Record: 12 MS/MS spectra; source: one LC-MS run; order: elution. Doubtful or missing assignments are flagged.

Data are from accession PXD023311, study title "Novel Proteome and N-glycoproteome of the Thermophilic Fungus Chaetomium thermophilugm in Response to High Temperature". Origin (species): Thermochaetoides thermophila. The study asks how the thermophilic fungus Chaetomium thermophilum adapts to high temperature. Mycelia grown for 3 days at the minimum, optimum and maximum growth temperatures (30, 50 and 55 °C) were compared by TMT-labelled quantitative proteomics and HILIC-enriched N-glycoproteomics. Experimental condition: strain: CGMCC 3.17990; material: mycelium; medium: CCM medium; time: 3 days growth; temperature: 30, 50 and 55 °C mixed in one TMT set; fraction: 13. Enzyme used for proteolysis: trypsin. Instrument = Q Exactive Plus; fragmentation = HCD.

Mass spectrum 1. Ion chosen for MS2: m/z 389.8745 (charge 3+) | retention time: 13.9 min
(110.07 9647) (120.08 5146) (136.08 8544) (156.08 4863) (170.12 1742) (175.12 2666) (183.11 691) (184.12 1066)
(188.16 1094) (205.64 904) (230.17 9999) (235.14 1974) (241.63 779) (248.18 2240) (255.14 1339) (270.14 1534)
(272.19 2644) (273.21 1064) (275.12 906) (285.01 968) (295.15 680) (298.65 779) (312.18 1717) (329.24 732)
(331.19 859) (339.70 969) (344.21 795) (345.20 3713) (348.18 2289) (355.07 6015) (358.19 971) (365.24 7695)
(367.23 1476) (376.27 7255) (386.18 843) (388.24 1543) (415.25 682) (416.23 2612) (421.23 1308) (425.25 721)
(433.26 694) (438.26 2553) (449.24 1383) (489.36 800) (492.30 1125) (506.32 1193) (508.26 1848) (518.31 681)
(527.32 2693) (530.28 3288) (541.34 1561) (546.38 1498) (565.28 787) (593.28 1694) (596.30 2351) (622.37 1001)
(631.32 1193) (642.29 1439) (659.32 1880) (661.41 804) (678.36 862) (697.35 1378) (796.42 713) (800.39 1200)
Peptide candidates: {"[+229.1629]-HDGGFGIVH": 0.90}
Fragment assignments:
ion	m/z
tag ion	230.17
Imm-H	110.07
Imm-F	120.08
y1	156.08
b4	596.30
b3^2+	270.14
b1	367.23
y2	255.14
b6	800.39
b1^2+	184.12
b2^2+	241.63
b4^2+	298.65
y4	425.25

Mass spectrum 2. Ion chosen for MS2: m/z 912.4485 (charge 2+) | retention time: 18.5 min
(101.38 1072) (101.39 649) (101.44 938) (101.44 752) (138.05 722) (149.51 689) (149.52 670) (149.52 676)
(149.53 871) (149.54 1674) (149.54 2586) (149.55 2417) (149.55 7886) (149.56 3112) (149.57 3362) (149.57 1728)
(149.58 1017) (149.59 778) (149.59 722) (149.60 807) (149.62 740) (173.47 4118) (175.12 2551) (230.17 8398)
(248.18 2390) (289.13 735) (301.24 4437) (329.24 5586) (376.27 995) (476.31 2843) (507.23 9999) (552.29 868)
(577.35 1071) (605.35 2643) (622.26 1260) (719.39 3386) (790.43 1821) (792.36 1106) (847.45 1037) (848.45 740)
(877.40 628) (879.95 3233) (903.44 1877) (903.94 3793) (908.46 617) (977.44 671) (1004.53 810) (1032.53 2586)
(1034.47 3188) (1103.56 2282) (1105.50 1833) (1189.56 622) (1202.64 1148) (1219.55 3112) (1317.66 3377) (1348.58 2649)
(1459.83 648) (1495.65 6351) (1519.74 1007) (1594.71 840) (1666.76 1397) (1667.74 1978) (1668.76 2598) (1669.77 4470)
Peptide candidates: {"[+229.1629]-VFENAGGQAVDSNMR": 0.99}
Fragment assignments:
ion	m/z
y4	507.23
tag ion	230.17
y14	1495.65
b1	329.24
a1	301.24
precursor-NH3^2+	903.94
b4	719.39
b11	1317.66
y10	1034.47
y12	1219.55
b2	476.31
y13	1348.58
b3	605.35
b8	1032.53
y1	175.12
b9	1103.56
precursor-H2O^2+	903.44
y11	1105.50
b5	790.43
y5	622.26
b10	1202.64
y7	792.36
a3	577.35
b6	847.45
a8	1004.53
y2-NH3	289.13
y9	977.44

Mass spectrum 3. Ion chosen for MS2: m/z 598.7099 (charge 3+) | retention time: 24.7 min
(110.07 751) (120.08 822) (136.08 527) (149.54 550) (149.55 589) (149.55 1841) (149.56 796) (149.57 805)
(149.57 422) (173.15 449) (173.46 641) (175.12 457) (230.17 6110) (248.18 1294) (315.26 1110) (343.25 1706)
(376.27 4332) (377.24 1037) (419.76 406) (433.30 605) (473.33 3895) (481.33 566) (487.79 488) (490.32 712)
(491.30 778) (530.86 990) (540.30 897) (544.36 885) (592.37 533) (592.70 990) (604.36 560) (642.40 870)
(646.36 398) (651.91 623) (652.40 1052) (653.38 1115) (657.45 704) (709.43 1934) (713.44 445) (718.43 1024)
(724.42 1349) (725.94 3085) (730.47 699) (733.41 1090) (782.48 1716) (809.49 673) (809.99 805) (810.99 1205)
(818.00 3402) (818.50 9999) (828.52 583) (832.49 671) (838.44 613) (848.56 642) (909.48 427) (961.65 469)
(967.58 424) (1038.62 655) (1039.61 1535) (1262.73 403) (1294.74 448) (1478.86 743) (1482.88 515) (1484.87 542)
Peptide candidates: {"[+229.1629]-IFNEVIK[+229.1629]DK[+229.1629] selected as M+1": 0.99}
Fragment assignments:
ion	m/z
tag ion	230.17
y1	376.27
y8^2+	725.94
b8^2+	709.43
b1	343.25
a1	315.26
b4	733.41
y7^2+	652.40
y5^2+	530.86
precursor-NH3^3+	592.70
Imm-F	120.08
y2	491.30
b2	490.32
y3	848.56
b7^2+	651.91
y4^2+	481.33
b3	604.36
precursor-H2O^3+	592.37
y4	961.65

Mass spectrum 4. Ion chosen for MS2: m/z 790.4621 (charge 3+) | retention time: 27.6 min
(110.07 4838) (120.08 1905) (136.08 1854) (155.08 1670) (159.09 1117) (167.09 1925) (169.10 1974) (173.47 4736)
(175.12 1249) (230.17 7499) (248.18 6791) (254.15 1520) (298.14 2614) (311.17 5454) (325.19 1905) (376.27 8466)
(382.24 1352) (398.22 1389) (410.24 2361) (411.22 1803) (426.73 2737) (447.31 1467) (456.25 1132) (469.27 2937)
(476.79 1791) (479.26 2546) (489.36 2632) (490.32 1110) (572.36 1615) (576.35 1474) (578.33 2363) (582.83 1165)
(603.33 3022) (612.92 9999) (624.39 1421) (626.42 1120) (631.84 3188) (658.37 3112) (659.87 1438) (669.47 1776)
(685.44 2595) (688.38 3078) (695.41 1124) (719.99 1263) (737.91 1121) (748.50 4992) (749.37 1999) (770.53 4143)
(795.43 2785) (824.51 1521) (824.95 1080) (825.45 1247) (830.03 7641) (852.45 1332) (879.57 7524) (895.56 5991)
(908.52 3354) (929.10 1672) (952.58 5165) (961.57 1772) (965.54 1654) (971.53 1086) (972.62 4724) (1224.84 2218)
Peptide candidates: {"[+229.1629]-EWLH[+57.0215]LPAEIVPATHIK[+229.1629]": 0.50, "[+229.1629]-EWLHLPAE[+57.0215]IVPATHIK[+229.1629]": 0.10}
Fragment assignments for the leading candidate:
ion	m/z
y1	376.27
tag ion	230.17
y6	895.56
Imm-H	110.07
b8^2+	631.84
b3	658.37
b9^2+	688.38
b4^2+	426.73
y2	489.36
int(PAE)	298.14
int(LPAE)	411.22
b5	965.54
b4	852.45
b10^2+	737.91
y3	626.42
Imm-W	159.09

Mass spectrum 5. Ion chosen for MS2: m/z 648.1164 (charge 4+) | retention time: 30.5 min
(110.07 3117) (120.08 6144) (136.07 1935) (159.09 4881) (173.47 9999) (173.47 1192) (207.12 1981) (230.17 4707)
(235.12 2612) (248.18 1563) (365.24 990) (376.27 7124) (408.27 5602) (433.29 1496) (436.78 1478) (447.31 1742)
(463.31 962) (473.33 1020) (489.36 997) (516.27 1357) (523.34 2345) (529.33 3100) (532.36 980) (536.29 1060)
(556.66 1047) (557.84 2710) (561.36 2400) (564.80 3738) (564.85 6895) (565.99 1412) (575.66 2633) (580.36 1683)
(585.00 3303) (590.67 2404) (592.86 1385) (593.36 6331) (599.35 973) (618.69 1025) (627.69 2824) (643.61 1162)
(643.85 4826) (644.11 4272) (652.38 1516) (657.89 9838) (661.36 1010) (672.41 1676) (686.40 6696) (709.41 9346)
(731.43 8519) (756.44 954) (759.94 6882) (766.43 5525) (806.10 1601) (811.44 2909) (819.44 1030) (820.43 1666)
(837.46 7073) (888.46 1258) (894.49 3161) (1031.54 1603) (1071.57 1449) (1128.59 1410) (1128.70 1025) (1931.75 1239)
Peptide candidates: {"[+229.1629]-K[+229.1629]LDLEAWFPH[+57.0215]QGEFK[+229.1629]": 0.75}
Fragment assignments:
ion	m/z
b7^2+	657.89
y4	709.41
b8^2+	731.43
y1	376.27
y5	837.46
b6^2+	564.85
Imm-F	120.08
b3^2+	408.27
Imm-W	159.09
tag ion	230.17
y7^2+	564.80
b10^3+	585.00
Imm-H	110.07
b5^2+	529.33
b11^3+	627.69
y2	523.34
y5-NH3	820.43
y6	1031.54
y3	652.38
y7	1128.59
y6^2+	516.27
precursor-H2O^4+	643.61
b6	1128.70

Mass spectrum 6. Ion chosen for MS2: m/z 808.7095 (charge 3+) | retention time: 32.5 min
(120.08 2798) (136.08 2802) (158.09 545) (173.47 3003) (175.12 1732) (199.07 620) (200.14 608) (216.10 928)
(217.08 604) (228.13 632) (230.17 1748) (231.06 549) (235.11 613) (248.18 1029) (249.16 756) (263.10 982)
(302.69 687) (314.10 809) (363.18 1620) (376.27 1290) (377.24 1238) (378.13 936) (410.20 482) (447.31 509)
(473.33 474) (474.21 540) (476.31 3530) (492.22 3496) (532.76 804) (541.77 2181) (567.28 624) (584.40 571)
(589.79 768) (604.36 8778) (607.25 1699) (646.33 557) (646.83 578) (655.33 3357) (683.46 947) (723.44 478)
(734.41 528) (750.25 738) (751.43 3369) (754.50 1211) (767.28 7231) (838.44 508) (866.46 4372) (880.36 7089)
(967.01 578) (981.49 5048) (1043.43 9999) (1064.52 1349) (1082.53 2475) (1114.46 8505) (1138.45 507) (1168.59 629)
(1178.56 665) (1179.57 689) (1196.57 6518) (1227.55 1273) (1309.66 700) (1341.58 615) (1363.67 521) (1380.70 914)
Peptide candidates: {"[+229.1629]-FVQFDDTNLAYLC[+57.0215]DEGMR selected as M+1": 0.99}
Fragment assignments:
ion	m/z
y8	1043.43
b3	604.36
y9	1114.46
y6	767.28
y7	880.36
b8	1196.57
b6	981.49
b5	866.46
b2	476.31
y4	492.22
b4	751.43
Imm-Y	136.08
Imm-F	120.08
b7	1082.53
tag ion	230.17
y1	175.12
y5	607.25
y3	363.18
b7-H2O	1064.52
y10	1227.55
b1	377.24
int(FD)	263.10
int(FDD)	378.13
int(TN)	216.10
b10	1380.70
y6-NH3	750.25
b9	1309.66
b8-H2O isotope	1179.57
b8-H2O	1178.56
int(VQ)	228.13
a8	1168.59
int(DT-H2O)	199.07
y11	1341.58
int(AY)	235.11
int(VQ-CO)	200.14
int(DT)	217.08
int(DD)	231.06
y1-NH3	158.09
y4-H2O	474.21
b4-NH3	734.41
b10-NH3	1363.67
a4	723.44

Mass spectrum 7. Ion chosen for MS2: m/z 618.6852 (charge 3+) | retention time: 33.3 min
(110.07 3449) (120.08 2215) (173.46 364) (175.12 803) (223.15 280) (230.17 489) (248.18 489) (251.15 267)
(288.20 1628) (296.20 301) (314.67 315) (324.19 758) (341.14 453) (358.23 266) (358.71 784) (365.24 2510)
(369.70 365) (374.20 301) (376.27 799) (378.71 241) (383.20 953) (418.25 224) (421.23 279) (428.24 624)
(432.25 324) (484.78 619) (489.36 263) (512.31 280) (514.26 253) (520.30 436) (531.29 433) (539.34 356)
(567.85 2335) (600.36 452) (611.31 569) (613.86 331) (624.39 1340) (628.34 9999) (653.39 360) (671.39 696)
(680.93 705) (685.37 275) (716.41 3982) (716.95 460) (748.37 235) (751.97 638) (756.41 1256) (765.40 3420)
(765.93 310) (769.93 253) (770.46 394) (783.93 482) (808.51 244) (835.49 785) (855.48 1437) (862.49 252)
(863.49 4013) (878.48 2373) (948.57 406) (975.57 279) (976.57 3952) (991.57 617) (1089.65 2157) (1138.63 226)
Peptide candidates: {"[+229.1629]-Q[-17.0265]LVYFLLHPNELR": 0.35}
Fragment assignments:
ion	m/z
y5	628.34
b5	863.49
b4	716.41
b6	976.57
Imm-H	110.07
y6	765.40
y7	878.48
Imm-F	120.08
b7	1089.65
y2	288.20
y6^2+	383.20
y1	175.12
a5	835.49
y8	991.57
y5-NH3	611.31
tag ion	230.17
b11^2+	783.93
int(PNE)	341.14
y4	531.29
a6	948.57
b8^2+	613.86
y5^2+	314.67
y6-H2O^2+	374.20
int(LH-CO)	223.15
int(LH)	251.15
y4-NH3	514.26
y6-NH3	748.37
y9	1138.63

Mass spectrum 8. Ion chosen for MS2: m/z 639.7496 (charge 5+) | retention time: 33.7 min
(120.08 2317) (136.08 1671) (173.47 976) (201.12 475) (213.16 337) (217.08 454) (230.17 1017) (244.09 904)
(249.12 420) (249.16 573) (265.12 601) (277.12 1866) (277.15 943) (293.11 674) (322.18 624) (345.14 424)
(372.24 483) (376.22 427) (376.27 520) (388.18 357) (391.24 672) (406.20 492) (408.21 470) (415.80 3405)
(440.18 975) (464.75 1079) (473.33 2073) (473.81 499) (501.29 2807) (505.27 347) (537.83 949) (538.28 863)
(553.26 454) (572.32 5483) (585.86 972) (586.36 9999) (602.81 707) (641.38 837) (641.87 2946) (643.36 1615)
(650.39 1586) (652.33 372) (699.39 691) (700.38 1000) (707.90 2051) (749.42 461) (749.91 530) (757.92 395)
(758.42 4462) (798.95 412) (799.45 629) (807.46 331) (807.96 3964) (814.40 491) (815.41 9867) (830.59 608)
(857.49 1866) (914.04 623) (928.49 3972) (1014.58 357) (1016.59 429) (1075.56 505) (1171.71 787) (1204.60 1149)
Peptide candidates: {"[+229.1629]-AAEAAGDLFEYLVVTDQPEDK[+229.1629]PK[+229.1629] selected as M+1": 0.99}
Fragment assignments:
ion	m/z
y6^2+	586.36
b7	815.41
b4	572.32
y9^2+	758.42
b8	928.49
y10^2+	807.96
y3^2+	415.80
y7-NH3^2+	641.87
b3	501.29
Imm-F	120.08
y2	473.33
y8^2+	707.90
int(FE)	277.12
y11^2+	857.49
Imm-Y	136.08
b5	643.36
y7^2+	650.39
b10	1204.60
tag ion	230.17
b6	700.38
int(FEY)	440.18
y5^2+	537.83
int(YL)	277.15
int(DQ)	244.09
y7-H2O^2+	641.38
y6	1171.71
y8-NH3^2+	699.39
int(EY)	293.11
y6^3+	391.24
y10-NH3^2+	799.45
y12^2+	914.04
y3	830.59
int(EY-CO)	265.12
int(YL-CO)	249.16
y9-NH3^2+	749.91
y1	376.27
b9	1075.56
int(EYL)	406.20
b2	372.24
int(VT)	201.12
y9-H2O^2+	749.42
int(LFEY)	553.26
int(TD)	217.08
int(YLV)	376.22
int(TDQ)	345.14
int(FE-CO)	249.12
y10-H2O^2+	798.95
int(EYL-H2O)	388.18
int(EYLV)	505.27
int(LV)	213.16

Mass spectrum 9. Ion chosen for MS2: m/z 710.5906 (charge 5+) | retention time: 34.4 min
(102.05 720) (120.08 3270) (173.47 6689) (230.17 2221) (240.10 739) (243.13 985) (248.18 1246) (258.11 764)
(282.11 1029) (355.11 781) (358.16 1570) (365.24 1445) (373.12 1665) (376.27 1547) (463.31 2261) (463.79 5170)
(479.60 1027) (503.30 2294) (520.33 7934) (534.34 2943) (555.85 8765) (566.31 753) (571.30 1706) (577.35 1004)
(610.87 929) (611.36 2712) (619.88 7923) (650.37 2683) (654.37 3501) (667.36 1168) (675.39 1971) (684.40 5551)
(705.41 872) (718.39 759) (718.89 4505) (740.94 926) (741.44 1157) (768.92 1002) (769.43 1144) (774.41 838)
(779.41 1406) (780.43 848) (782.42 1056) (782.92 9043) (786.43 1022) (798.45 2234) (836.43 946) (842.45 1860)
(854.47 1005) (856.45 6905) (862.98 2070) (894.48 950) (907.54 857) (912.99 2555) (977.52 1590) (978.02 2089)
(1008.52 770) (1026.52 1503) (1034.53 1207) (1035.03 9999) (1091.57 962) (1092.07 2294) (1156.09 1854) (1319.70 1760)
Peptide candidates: {"[+229.1629]-SVSALVAGAALASAQC[+57.0215]TLPTEPLTNNLTFPFR selected as M+2": 0.55}
Fragment assignments:
ion	m/z
Imm-F	120.08
b3	503.30
tag ion	230.17
y11	1319.70
y5	667.36
y9-H2O	1091.57
y7	894.48
y6	780.43
y8	1008.52
y4	566.31
Imm-E	102.05

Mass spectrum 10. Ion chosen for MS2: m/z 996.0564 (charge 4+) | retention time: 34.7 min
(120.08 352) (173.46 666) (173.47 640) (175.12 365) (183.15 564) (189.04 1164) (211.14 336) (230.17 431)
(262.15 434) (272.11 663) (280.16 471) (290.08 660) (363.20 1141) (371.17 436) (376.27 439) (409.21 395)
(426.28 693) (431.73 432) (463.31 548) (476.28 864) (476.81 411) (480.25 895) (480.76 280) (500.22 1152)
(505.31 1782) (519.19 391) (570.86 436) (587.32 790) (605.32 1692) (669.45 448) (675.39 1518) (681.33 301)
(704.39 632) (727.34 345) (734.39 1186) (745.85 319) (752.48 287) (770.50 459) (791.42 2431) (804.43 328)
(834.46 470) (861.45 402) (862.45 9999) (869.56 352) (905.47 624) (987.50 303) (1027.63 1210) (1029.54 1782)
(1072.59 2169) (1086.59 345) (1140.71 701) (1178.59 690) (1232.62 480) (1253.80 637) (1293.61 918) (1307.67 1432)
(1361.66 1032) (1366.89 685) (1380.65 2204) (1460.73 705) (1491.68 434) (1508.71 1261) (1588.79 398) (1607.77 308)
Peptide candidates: {"[+229.1629]-GLGIVTVTGLLLPPGVEPLSQPAQQQQPQEPDSK[+229.1629] selected as M+1": 0.90}
Fragment assignments:
ion	m/z
y7	1029.54
y4	675.39
y22^2+	1307.67
b9	1027.63
b10	1140.71
b12	1366.89
b11	1253.80
y2	463.31
b6	770.50
b5	669.45
y1	376.27
tag ion	230.17
b7	869.56
y5	804.43
b6-H2O	752.48

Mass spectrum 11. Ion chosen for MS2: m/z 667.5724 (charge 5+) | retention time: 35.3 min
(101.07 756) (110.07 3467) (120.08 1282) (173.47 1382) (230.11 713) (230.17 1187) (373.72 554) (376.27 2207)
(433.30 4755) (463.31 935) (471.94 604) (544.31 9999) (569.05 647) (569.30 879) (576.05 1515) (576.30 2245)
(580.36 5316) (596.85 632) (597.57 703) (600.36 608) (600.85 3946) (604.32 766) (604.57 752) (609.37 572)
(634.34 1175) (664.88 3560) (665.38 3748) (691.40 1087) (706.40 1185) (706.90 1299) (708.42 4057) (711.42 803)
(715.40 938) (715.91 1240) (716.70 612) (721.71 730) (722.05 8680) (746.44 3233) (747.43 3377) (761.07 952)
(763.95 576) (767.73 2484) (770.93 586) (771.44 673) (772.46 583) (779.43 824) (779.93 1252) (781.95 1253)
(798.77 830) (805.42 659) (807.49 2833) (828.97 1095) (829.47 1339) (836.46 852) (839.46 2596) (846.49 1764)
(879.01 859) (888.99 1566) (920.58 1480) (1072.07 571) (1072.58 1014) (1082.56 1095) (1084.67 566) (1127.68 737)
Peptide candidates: {"[+229.1629]-AK[+229.1629]AEGGDIQTQVDAALDHLLVQFGK[+229.1629] with a sodium ion in place of a proton (+21.982 Da); the site is not settled": 0.90}
Fragment assignments:
ion	m/z
b7^2+	544.31
y3	580.36
y2	433.30
y4	708.42
b8^2+	600.85
b9^2+ isotope	665.38
b9^2+	664.88
Imm-H	110.07
y5	807.49
y13^2+	839.46
b18^3+	767.73
y1	376.27
y14^2+	888.99
y6	920.58
b12^2+ isotope	829.47
b10-H2O^2+ isotope	706.90
Imm-F	120.08
y12^2+	781.95
b11^2+ isotope	779.93
b10^2+ isotope	715.91
tag ion	230.17
b10-H2O^2+	706.40
b12^2+	828.97
b17^2+	1082.56
y4-NH3	691.40
b10^2+	715.40
b11^2+	779.43
Imm-Q	101.07
int(QT)	230.11
b19^3+	805.42

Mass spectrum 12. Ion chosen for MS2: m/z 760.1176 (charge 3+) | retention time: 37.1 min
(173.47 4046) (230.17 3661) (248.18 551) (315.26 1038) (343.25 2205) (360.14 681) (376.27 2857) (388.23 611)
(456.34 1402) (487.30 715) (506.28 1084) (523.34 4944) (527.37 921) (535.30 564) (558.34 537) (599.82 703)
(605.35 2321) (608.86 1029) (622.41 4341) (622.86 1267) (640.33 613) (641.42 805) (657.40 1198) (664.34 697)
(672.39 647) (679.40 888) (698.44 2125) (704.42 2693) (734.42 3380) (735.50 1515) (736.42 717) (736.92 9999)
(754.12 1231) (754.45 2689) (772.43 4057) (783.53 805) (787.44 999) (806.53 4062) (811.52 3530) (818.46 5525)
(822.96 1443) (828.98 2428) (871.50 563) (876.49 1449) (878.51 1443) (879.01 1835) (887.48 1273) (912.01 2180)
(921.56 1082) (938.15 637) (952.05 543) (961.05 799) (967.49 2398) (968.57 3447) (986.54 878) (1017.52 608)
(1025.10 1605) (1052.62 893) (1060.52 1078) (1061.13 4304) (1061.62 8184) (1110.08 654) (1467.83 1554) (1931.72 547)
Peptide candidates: {"[+229.1629]-LLANGLPGSGLLDAIVFK[+229.1629], carrying a sodium ion in place of a proton (+21.982 Da) at an undetermined site": 0.90}
Fragment assignments:
ion	m/z
y2	523.34
y3	622.41
y5	806.53
tag ion	230.17
b6	811.52
y12^2+	734.42
y1	376.27
precursor-NH3^3+	754.45
b1	343.25
y16^2+	912.01
b5	698.44
y12	1467.83
y4	735.50
y15^2+	876.49
b2	456.34
precursor-H2O^3+	754.12
a1	315.26
b3	527.37
b4	641.42
a6	783.53